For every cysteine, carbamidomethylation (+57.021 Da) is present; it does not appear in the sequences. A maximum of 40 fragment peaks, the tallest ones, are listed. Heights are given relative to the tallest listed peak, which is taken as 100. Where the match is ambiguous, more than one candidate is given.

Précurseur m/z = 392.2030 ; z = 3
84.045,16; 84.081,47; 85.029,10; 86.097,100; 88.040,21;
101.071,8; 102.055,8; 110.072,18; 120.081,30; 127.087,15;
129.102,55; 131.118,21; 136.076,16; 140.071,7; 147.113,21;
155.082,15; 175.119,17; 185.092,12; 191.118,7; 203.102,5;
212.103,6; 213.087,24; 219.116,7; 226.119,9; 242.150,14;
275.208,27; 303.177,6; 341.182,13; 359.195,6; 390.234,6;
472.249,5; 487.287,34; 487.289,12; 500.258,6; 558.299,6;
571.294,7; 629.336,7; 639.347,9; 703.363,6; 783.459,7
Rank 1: LQETTDPDKK
Assignment confidence: 0.99
Mods: none; Molecular formula: C49H83N13O20; Calculated mass: 1173.5877 Da; Bond coverage: 6 of 9; Organism: Canis lupus
Assignments: 86.097 immonium L/I | 129.102 y1-H2O | 84.081 immonium K-NH3 | 487.287 y4 | 275.208 y2 | 88.040 immonium D | 147.113 y1 | 84.045 immonium E-H2O | 242.150 b2 | 341.182 int. PDK | 102.055 immonium E | 101.071 immonium Q | 390.234 y3 | 703.363 y6

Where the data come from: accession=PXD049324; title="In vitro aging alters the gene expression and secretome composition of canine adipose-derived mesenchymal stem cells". Source species: Canis lupus familiaris. The digesting enzyme was trypsin. Measured on Q Exactive Plus.